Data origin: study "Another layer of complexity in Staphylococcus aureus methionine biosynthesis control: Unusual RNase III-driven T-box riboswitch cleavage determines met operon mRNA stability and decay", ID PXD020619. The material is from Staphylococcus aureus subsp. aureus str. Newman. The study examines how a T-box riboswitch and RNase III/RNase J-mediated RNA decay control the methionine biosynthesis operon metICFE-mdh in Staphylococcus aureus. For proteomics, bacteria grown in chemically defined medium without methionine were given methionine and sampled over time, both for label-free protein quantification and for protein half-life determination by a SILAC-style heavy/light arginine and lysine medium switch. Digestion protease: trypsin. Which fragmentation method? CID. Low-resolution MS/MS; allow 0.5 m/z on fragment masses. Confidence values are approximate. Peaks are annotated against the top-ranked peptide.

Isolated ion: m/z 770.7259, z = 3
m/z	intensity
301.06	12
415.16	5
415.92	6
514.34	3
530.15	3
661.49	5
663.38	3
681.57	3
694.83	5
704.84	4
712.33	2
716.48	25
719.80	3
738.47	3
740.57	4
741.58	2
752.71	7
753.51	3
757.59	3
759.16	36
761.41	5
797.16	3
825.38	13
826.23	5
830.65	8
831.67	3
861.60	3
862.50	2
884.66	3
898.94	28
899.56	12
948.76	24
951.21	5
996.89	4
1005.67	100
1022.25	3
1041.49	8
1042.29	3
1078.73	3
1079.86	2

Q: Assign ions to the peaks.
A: y18++ 1005.67; y16++ 898.94; y6-NH3 or y19+++ 716.48; y17++ 948.76; y15++ 825.38; b2 301.06; y7 830.65; y7++ 415.92; b5 661.49; b3 415.16; y13++ 740.57; b4 514.34; b18++ 1022.25; b19++ 1078.73; y14++ 797.16

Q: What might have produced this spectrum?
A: YHNVFGIAAYDNDPLR[Label:13C(6)15N(4)]EGIK[Label:13C(6)15N(2)], high, 99%

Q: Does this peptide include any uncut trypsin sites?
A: No missed cleavages.

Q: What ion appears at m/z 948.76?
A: The ion y17++ gives the peak at m/z 948.76; it corresponds to the last 17 residues (VFGIAAYDNDPLREGIK), charge 2+.